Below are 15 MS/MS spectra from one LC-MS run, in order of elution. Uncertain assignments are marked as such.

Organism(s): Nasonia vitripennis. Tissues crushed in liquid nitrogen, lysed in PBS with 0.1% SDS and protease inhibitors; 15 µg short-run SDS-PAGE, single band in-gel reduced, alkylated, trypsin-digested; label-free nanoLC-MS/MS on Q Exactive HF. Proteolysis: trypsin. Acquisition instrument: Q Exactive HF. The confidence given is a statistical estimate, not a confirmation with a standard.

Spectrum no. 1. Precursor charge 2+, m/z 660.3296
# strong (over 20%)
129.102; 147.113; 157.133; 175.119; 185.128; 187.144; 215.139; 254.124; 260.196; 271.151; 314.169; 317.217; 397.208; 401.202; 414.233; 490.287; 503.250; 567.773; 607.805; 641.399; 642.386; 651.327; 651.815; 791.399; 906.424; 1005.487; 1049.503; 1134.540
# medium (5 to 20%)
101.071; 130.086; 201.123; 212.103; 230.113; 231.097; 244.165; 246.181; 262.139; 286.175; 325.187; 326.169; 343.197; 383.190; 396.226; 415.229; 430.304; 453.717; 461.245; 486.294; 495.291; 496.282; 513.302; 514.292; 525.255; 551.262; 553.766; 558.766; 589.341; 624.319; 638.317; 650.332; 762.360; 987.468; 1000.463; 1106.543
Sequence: ALEVDSDKTNAR picked at isotope +1 (0.90)
Interpreted peaks: a2 at 157.133, b2 at 185.128, y8 at 906.424, b3 at 314.169, y10^2+ at 567.773, y9 at 1005.487, y1 at 175.119, y10 at 1134.540, y9^2+ at 503.250, y7 at 791.399, y10-H2O^2+ at 558.766, y5 at 589.341, KTNA internal at 415.229, y4 at 461.245, y8^2+ at 453.717, y11^2+ at 624.319, a3 at 286.175

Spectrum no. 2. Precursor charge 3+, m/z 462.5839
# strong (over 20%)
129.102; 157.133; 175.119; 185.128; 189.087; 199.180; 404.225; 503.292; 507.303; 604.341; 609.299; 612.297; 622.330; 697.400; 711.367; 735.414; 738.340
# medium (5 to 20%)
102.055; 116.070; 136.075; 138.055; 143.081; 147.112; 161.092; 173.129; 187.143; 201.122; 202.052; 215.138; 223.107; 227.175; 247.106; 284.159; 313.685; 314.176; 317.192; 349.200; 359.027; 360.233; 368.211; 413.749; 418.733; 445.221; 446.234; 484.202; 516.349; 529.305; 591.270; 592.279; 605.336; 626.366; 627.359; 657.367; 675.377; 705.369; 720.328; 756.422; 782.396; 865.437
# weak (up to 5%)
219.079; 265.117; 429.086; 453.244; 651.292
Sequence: KPVGDDVATVTQR (0.99)
Interpreted peaks: y3 at 404.225, y1 at 175.119, y5 at 604.341, b6 at 612.297, b7 at 711.367, y4 at 503.292, y6 at 675.377, y6-H2O at 657.367, b8 at 782.396, b9-H2O at 865.437, PVGDD internal at 484.202

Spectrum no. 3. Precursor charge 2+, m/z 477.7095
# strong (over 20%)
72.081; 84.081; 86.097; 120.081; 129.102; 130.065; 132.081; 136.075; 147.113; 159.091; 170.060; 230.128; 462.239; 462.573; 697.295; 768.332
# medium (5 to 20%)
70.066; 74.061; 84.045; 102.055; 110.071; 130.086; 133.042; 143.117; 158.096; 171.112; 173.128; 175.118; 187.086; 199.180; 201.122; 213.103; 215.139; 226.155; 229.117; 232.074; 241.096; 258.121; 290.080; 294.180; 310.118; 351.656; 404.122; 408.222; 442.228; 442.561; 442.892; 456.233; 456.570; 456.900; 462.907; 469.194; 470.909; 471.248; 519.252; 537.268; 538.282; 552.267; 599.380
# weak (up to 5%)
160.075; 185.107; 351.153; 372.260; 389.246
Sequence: WAC(cam)ENFK (0.99)
Interpreted peaks: imm. W at 159.091, y6 at 768.332, y1-H2O at 129.102, y5 at 697.295, y1 at 147.113, imm. K-NH3 at 84.081, a2 at 230.128, imm. F at 120.081, precursor-NH3^2+ at 469.194, y3 at 408.222, y1-NH3 at 130.086, y4 at 537.268, y2 at 294.180, imm. C(cam) at 133.042, b2 at 258.121, C(cam)EN internal at 404.122, imm. E at 102.055, y4-H2O at 519.252, imm. E-H2O at 84.045

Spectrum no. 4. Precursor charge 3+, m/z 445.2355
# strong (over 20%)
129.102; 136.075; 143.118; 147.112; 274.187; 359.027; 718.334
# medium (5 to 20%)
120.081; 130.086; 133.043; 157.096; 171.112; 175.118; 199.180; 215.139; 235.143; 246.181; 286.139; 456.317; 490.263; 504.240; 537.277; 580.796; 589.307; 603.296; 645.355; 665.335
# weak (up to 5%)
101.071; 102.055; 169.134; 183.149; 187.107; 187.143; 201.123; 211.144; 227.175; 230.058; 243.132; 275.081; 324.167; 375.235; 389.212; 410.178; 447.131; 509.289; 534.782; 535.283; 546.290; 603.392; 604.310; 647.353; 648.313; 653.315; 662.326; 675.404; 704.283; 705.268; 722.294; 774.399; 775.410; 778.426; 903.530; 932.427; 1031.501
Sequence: GVC(cam)NGDKFPIVK (0.99)
Interpreted peaks: a2 at 129.102, y1 at 147.112, y10^2+ at 589.307, imm. F at 120.081, y2 at 246.181, y1-NH3 at 130.086, y4 at 456.317, b2 at 157.096, imm. C(cam) at 133.043, y10-NH3^2+ at 580.796, y8 at 903.530, y5 at 603.392, y9^2+ at 509.289, C(cam)NGD internal at 447.131

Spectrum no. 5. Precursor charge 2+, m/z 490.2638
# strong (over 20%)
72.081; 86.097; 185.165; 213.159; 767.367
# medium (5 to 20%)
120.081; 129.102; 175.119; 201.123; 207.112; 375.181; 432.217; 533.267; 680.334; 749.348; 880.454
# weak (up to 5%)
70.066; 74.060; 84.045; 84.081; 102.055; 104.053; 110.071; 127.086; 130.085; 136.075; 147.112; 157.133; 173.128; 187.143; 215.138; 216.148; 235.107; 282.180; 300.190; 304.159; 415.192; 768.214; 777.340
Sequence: VLSFTQER (0.99)
Interpreted peaks: y6 at 767.367, a2 at 185.165, imm. L/I at 86.097, imm. V at 72.081, b2 at 213.159, y4 at 533.267, y5 at 680.334, y1 at 175.119, y7 at 880.454, imm. F at 120.081, SF-CO internal at 207.112, y6-H2O^2+ at 375.181, LS internal at 201.123, y3 at 432.217, b3 at 300.190, b3-H2O at 282.180, LS-CO internal at 173.128, imm. T at 74.060, SF internal at 235.107, imm. E at 102.055, y2 at 304.159, imm. E-H2O at 84.045, y3-NH3 at 415.192

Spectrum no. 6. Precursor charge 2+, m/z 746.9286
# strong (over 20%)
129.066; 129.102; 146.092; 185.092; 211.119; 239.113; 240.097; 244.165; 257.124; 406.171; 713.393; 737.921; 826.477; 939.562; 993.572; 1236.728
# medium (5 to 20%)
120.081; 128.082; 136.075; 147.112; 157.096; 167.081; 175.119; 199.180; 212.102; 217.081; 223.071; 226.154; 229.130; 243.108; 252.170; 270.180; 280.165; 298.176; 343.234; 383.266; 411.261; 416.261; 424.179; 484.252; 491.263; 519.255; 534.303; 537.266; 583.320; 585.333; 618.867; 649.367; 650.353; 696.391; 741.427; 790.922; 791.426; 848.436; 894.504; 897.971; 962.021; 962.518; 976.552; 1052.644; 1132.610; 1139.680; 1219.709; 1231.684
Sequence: QQPSIILQNQVPK (0.99)
Interpreted peaks: y11 at 1236.728, y2 at 244.165, b2 at 257.124, b2-H2O at 239.113, y1-H2O at 129.102, b2-NH3 at 240.097, y7 at 826.477, y8 at 939.562, precursor-H2O^2+ at 737.921, PS internal at 185.092, y6 at 713.393, y11^2+ at 618.867, y1 at 147.112, PSI internal at 298.176, y2-H2O at 226.154, y5 at 585.333, PS-H2O internal at 167.081, PSI-H2O internal at 280.165, PSII internal at 411.261, PS-CO internal at 157.096, b11-H2O at 1231.684, y9 at 1052.644, y10 at 1139.680, b6-NH3 at 650.353, QN internal at 243.108, b6-H2O at 649.367, b10-H2O at 1132.610, b4-NH3 at 424.179, a2 at 229.130, y3 at 343.234, LQNQ internal at 484.252, b5-NH3 at 537.266, y11-NH3 at 1219.709

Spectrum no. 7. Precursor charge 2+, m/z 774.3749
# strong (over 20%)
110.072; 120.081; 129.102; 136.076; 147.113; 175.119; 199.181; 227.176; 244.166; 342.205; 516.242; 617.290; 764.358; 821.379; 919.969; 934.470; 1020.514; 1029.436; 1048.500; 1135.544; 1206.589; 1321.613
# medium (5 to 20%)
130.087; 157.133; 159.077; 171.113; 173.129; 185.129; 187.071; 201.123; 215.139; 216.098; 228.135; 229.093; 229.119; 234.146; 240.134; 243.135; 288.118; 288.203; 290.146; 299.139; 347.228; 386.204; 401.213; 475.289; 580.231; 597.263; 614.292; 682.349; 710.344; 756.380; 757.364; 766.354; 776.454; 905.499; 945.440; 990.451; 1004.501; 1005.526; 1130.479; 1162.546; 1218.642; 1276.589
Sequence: TGLNNNLGFTPEDR (0.99)
Interpreted peaks: y7 at 821.379, y4 at 516.242, y1 at 175.119, y5 at 617.290, y8 at 934.470, imm. F at 120.081, a3 at 244.166, y9 at 1048.500, y6 at 764.358, y10 at 1162.546, b2 at 159.077, y2 at 290.146, b6-NH3 at 597.263, y11 at 1276.589, b4 at 386.204, b7-NH3 at 710.344, b6 at 614.292

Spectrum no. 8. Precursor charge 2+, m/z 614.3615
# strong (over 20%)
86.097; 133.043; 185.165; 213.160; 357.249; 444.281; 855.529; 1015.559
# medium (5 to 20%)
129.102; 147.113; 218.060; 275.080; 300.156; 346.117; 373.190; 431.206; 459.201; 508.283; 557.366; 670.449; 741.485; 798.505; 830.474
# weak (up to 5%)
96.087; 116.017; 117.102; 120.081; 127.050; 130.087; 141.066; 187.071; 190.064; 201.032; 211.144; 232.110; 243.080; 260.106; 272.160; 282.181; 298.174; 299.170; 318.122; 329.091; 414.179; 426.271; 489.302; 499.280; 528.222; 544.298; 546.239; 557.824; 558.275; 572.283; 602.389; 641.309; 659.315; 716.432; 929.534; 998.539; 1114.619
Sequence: LVC(cam)GGAIISPIK (0.99)
Interpreted peaks: a2 at 185.165, y10 at 1015.559, y9 at 855.529, imm. L/I at 86.097, imm. C(cam) at 133.043, b2 at 213.160, y4 at 444.281, y3 at 357.249, y5 at 557.366, y10^2+ at 508.283, y8 at 798.505, y6 at 670.449, C(cam)GGA internal at 346.117, y1 at 147.113, C(cam)GG internal at 275.080, C(cam)G internal at 218.060, b3 at 373.190, y7 at 741.485, y1-H2O at 129.102, y10-H2O^2+ at 499.280, VC(cam) internal at 260.106, y11 at 1114.619, y10-NH3 at 998.539, GGAI internal at 299.170, y1-NH3 at 130.087, VC(cam)-CO internal at 232.110, PI internal at 211.144, C(cam)G-CO internal at 190.064, b6 at 558.275, y4-H2O at 426.271, ISP internal at 298.174
Likely co-fragmented peptide: ADLVNNLGTIAK [z=2] - b2 at 187.071, b3 at 300.156, y5 at 489.302, y6 at 602.389, y7 at 716.432, y8 at 830.474, y9 at 929.534

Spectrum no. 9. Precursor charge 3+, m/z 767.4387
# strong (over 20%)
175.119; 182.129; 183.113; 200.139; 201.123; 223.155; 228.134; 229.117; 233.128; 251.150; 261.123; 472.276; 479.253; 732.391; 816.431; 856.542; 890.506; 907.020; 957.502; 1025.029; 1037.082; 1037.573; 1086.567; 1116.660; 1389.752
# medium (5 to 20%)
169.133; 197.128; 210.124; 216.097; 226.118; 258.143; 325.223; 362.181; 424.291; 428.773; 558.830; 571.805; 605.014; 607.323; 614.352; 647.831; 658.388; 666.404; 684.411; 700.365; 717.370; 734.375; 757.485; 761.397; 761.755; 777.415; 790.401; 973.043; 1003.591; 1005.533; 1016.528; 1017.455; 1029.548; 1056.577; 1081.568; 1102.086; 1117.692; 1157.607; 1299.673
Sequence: QVPYPVKVPVHVPQPYPVEK (0.90)
Interpreted peaks: y8 at 957.502, a2 at 200.139, y6 at 732.391, y16^2+ at 907.020, y18^2+ at 1037.082, y12 at 1389.752, b2 at 228.134, y4 at 472.276, y8^2+ at 479.253, b2-H2O at 210.124, PYPVKV internal at 684.411, PVKV internal at 424.291, PVK internal at 325.223, b11-NH3^2+ at 614.352, precursor-NH3^3+ at 761.755, y9 at 1056.577, y2-H2O at 258.143

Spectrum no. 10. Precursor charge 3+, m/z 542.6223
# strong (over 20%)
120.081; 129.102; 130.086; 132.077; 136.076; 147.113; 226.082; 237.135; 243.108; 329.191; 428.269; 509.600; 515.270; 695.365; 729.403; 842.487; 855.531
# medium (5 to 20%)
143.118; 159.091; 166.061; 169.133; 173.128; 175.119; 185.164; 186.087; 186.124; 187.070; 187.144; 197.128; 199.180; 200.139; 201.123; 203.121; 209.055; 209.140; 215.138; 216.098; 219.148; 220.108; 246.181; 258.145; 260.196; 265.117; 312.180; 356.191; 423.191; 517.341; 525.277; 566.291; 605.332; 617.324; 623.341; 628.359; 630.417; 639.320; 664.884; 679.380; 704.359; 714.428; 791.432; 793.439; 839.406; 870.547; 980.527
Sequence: VHGELDELKDIMVK (0.90)
Interpreted peaks: y1-H2O at 129.102, y1 at 147.113, y1-NH3 at 130.086, b2 at 237.135, y12^2+ at 695.365, y13^3+ at 509.600, y5 at 605.332, y2 at 246.181, b4 at 423.191, a2 at 209.140
Likely co-fragmented peptide: NQITLWGPR [z=2] - y1 at 175.119, b2 at 243.108, y3 at 329.191, b3 at 356.191, y4 at 515.270, y5 at 628.359, y6 at 729.403, y7 at 842.487

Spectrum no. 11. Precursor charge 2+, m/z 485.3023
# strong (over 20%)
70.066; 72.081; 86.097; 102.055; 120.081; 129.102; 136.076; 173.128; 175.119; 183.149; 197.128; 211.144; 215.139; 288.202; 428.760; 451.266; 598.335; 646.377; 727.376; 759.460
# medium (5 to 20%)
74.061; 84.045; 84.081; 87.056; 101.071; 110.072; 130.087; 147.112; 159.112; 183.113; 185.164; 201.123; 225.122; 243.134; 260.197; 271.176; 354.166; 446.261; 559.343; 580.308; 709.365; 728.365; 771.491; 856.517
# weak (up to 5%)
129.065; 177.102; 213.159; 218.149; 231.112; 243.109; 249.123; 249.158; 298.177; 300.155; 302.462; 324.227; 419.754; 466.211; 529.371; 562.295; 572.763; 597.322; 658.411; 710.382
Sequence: LPLSLGELK (0.99)
Interpreted peaks: imm. L/I at 86.097, y8^2+ at 428.760, a2 at 183.149, imm. P at 70.066, y6 at 646.377, b2 at 211.144, EL-CO internal at 215.139, y7 at 759.460, imm. E at 102.055, LS-CO internal at 173.128, y1-H2O at 129.102, y2 at 260.197, EL-H2O internal at 225.122, y1 at 147.112, LS internal at 201.123, imm. E-H2O at 84.045, y8 at 856.517, EL internal at 243.134, LS-H2O internal at 183.113, imm. K-NH3 at 84.081, y4 at 446.261, y1-NH3 at 130.087, y5 at 559.343, PLS internal at 298.177, y8-H2O^2+ at 419.754, PLSLGE internal at 597.322, LGE internal at 300.155, b3 at 324.227

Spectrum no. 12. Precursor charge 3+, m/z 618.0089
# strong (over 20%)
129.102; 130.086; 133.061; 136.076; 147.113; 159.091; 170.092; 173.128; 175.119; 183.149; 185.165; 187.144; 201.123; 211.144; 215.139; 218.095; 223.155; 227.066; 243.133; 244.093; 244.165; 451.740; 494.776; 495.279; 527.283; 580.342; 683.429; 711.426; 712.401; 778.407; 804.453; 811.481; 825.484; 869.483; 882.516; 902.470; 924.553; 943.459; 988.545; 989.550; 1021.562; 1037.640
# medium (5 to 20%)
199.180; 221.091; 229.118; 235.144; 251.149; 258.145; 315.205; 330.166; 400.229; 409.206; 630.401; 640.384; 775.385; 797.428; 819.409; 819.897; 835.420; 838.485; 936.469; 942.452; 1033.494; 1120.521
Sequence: HIDVATVFTTHATLLGR (0.55); or IPYEIGRNISQKTGFK picked at isotope +1 (0.20)
The fragments do not clearly separate these candidates.
Interpreted peaks under the best match: y1 at 175.119, a2 at 223.155, y6 at 630.401, b2 at 251.149

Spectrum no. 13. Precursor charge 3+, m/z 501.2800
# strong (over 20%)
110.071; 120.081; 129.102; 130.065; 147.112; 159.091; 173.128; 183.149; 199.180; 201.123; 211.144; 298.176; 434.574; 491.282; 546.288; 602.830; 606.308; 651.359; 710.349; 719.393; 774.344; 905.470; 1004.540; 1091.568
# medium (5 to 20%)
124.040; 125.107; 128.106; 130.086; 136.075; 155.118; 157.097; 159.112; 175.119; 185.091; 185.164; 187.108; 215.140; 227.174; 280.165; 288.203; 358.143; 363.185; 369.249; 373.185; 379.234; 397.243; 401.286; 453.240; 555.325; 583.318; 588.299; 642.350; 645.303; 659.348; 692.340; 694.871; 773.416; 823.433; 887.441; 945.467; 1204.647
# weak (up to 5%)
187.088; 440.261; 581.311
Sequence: LSPLSVWLDKSEK (0.99)
Interpreted peaks: PL-CO internal at 183.149, a2 at 173.128, y7 at 905.470, b2 at 201.123, y9 at 1091.568, y11^2+ at 651.359, y11^3+ at 434.574, y5 at 606.308, y9^2+ at 546.288, y1-H2O at 129.102, y6 at 719.393, y1 at 147.112, PL internal at 211.144, y10^2+ at 602.830, b3 at 298.176, imm. W at 159.091, y8 at 1004.540, y4 at 491.282, b3-H2O at 280.165, y1-NH3 at 130.086, SV-CO internal at 159.112, y3 at 363.185, y7^2+ at 453.240, y12^2+ at 694.871, PLSV internal at 397.243, SP-CO internal at 157.097, y10 at 1204.647, PLSVW internal at 583.318, y11-H2O^2+ at 642.350, SP internal at 185.091, SV internal at 187.108, SVW internal at 373.185, y5-H2O at 588.299

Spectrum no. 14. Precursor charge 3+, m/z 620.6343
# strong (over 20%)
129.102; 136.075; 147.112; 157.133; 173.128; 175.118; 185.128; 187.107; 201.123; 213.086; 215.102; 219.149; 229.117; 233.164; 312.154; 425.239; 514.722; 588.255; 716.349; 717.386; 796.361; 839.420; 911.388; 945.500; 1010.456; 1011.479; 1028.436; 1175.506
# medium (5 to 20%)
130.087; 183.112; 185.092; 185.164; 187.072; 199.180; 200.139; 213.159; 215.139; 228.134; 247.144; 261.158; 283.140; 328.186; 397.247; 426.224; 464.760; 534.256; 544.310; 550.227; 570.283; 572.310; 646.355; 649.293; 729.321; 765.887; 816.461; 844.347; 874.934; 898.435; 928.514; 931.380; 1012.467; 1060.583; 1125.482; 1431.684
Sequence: LFPDVLFPSDSSEHNR (0.99)
Interpreted peaks: y9 at 1028.436, y9^2+ at 514.722, PDV internal at 312.154, a2 at 233.164, y10^2+ at 588.255, y1 at 175.118, y10 at 1175.506, PDVL internal at 425.239, y8 at 931.380, b5 at 572.310, b2 at 261.158, a5 at 544.310, DVL internal at 328.186, y6 at 729.321, y7 at 844.347, y3 at 426.224

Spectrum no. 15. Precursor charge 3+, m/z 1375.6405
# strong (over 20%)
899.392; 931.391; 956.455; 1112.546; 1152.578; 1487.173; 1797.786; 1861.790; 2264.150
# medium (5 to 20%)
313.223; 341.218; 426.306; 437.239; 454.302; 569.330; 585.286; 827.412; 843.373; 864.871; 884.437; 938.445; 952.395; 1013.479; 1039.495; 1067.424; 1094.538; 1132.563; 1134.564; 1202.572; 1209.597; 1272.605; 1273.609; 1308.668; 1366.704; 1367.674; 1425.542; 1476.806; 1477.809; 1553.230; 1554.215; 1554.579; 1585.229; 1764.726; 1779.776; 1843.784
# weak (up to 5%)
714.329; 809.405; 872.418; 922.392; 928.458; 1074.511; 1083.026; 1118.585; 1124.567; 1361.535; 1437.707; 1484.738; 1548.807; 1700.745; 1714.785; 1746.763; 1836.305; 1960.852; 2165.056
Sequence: LGLGIDEEEPVPEETKVAEEVPPLEGGEDDASRM(ox)EEVD (0.90)
Interpreted peaks: y17^2+ at 931.391, y17 at 1861.790, b11 at 1152.578, y17-CH4SO at 1797.786, b9 at 956.455, y27^2+ at 1487.173, y17-CH4SO^2+ at 899.392, y29^2+ at 1585.229, y13 at 1425.542, y16 at 1764.726, a5 at 426.306, b4 at 341.218, y8 at 952.395, b21^2+ at 1132.563, y9 at 1067.424, y14 at 1554.579, b8 at 827.412, b9-H2O at 938.445, b6 at 569.330, y17-H2O at 1843.784, PPLE internal at 437.239, PEETK internal at 585.286, b11-H2O at 1134.564, a4 at 313.223, b5 at 454.302, y29-CH4SO^2+ at 1553.230, b20^2+ at 1083.026, y33^2+ at 1836.305, y17-H2O^2+ at 922.392, b20 at 2165.056, b8-H2O at 809.405, y18 at 1960.852, a9 at 928.458, b20-NH3^2+ at 1074.511